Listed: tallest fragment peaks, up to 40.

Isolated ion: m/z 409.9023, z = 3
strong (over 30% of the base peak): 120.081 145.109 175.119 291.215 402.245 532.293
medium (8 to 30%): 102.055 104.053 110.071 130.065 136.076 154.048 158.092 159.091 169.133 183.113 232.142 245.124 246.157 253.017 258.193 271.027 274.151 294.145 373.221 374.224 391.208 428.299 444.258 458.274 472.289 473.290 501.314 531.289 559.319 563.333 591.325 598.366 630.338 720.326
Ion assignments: 175.12: y_1+ | 402.25: y_3+ | 501.31: y_4+ | 598.37: y_5+ | 258.19: b_1+ | 630.34: b_4+ | 158.09: y_1-NH3+ | 102.06: imm E | 159.09: imm W | 145.11: whole tag
ID: [+144.1021]-LWGEPVNLR
Confidence in the match: 0.98
Other candidates: none close
Chemical formula: C54[13C]3H90N15[15N]O14; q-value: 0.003; Observed mass: 1226.685 Da

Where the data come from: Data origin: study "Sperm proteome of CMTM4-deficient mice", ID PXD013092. The specimen is from Mus musculus. Sample conditions: material: sperm; itraq mix: Cmtm4 knockout and wild type. The digestion used trypsin. Data were collected on Q Exactive.